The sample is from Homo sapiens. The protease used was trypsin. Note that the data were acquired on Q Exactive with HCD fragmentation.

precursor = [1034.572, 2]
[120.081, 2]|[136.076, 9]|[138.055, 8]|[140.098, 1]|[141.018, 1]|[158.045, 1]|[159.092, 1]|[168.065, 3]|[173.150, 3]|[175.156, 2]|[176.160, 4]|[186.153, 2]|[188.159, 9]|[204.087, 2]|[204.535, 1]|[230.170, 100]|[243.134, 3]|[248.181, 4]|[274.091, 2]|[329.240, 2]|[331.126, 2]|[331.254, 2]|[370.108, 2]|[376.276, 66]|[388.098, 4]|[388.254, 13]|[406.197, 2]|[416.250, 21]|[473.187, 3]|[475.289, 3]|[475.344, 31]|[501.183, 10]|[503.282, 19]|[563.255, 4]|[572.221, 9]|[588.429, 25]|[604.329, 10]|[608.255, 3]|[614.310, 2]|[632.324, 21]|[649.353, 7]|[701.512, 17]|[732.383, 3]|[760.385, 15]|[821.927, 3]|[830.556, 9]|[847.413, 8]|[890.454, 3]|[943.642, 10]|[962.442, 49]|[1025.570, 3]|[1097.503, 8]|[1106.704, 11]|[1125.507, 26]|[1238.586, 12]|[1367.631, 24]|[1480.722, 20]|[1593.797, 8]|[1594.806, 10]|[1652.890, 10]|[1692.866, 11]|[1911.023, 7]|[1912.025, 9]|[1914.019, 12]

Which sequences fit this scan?
(tmt)-WSEQSDYLELLVK(tmt) 0.99

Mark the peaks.
230.170 is cleaved tag; 376.276 is y1; 962.442 is b6; 475.344 is y2; 1125.507 is b7; 588.429 is y3; 1367.631 is b9; 416.250 is b1; 632.324 is b3; 1480.722 is b10; 503.282 is b2; 701.512 is y4; 760.385 is b4; 388.254 is a1; 1238.586 is b8; 1106.704 is y7; 1692.866 is b12; 1594.806 is b11 iso1; 943.642 is y6; 1652.890 is y12; 604.329 is a3; 830.556 is y5; 136.076 is immonium Y; 1097.503 is a7; 1593.797 is b11; 847.413 is b5; 732.383 is a4; 243.134 is internal LE; 475.289 is a2; 1025.570 is p-H2O++; 406.197 is internal YLE; 614.310 is b3-H2O; 331.126 is internal QSD; 159.092 is immonium W

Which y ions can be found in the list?
y1, y2, y3, y4, y5, y6, y7 and y12.

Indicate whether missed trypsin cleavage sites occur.
No missed cleavages.

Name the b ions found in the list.
b1, b2, b3, b4, b5, b6, b7, b8, b9, b10, b11 and b12.